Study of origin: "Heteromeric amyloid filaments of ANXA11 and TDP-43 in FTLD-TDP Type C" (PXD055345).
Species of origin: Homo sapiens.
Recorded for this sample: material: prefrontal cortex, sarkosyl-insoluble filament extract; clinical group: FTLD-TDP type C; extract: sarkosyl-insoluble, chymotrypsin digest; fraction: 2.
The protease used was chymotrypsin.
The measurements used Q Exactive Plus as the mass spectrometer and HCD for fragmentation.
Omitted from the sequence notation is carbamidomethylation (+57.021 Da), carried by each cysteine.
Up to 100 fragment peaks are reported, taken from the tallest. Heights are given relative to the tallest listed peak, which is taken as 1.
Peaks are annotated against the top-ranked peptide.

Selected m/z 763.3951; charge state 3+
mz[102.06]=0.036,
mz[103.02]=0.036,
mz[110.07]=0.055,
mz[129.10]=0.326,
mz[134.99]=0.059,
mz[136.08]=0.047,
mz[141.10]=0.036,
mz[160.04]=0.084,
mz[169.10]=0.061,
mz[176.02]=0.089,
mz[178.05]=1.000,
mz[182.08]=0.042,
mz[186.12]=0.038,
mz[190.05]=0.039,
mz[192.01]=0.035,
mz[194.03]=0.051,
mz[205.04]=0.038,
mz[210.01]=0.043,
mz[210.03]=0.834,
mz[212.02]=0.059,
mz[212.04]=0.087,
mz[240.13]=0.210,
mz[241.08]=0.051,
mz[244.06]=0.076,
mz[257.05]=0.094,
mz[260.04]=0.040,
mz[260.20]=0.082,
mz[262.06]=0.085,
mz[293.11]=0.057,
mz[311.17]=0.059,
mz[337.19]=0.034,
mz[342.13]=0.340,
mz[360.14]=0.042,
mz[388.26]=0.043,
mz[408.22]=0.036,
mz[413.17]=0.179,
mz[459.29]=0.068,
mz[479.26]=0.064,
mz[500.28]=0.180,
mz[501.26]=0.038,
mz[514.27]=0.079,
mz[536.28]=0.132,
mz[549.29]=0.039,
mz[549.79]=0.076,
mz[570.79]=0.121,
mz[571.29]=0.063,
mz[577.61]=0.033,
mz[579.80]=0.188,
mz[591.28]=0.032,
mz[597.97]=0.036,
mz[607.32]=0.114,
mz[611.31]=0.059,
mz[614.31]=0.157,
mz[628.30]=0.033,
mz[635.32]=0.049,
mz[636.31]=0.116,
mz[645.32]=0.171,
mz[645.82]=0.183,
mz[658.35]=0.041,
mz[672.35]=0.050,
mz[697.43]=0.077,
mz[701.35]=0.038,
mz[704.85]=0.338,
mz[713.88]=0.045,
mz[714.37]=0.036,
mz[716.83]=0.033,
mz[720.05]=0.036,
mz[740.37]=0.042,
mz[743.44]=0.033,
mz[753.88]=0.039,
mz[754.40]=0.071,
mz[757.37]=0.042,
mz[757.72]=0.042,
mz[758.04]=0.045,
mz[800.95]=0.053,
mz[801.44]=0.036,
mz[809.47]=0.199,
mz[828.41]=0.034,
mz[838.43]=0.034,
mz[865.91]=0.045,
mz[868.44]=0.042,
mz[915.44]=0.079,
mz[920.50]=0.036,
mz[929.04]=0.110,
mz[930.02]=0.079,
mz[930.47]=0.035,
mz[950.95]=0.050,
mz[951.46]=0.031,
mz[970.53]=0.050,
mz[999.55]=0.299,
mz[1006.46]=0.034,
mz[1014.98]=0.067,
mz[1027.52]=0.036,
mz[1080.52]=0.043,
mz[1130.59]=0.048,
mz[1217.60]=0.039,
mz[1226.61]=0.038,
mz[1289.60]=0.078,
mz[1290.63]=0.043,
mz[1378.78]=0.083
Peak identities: 260.20 (y2+); 388.26 (y3+); 459.29 (y4+); 999.55 (y9+); 500.28 (y9++); 1130.59 (y10+); 1217.60 (y11+); 1080.52 (y19++); 129.10 (b2++); 536.28 (b9++); 579.80 (b10++); 645.32 (b11++); 865.91 (b15++); 915.44 (b16++); 950.95 (b17++); 1014.98 (b18++); 757.37 (y14-H2O++); 570.79 (b10-H2O++); 571.29 (b10-NH3++); 636.31 (b11-H2O++); 1006.46 (b18-NH3++); 757.72 (p-NH3+++); 102.06 (imm E); 645.82 (b11++ M+1)
Match: KKERNTDQASMPENTVAQKL, probable, 90%
Modifications: none | Error: +1.9 ppm | Bond coverage: 9 of 19 | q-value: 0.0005 | Measured neutral mass: 2287.163 Da | Residues whose order the peaks leave open: E3-A9, P12-T15, K19-L20